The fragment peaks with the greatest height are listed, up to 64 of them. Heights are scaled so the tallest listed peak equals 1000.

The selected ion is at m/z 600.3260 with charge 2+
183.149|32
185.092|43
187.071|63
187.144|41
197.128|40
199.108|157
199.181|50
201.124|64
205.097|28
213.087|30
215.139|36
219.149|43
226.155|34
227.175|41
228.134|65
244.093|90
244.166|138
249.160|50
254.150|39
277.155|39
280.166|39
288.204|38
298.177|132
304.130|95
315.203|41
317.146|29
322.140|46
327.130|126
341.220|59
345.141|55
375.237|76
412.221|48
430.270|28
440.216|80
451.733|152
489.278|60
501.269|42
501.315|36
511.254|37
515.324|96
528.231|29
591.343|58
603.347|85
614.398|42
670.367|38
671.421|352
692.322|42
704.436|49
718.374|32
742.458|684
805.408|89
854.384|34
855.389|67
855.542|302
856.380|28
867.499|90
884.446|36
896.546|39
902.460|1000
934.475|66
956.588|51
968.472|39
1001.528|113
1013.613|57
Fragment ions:
244.17,y2
315.20,y3
704.44,y6
867.50,y7
205.10,b2
226.16,y2-H2O
298.18,y3-NH3
Call: GFQYLYLAPK
Estimated confidence: high
Alternative assignments: n/a
Mods: none; Formula: C60H86N12O14; Monoisotopic mass: 1198.6386 Da; Error: -1.0 ppm; Backbone bonds with an ion: 5 of 9; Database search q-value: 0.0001; From protein: Acetyl-CoA carboxylase, mitochondrial (HFA1, P32874); Species: Saccharomyces cerevisiae; Observed mass: 1198.637 Da

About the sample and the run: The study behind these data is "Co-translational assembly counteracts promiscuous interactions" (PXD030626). Organism: Saccharomyces cerevisiae. Sample details: material: affinity pull-down eluate. The proteins underwent trypsin digestion. The mass spectrometer used for acquisition was Orbitrap Fusion Lumos. Fragment peaks have been charge-reduced to 1+ wherever their charge could be determined.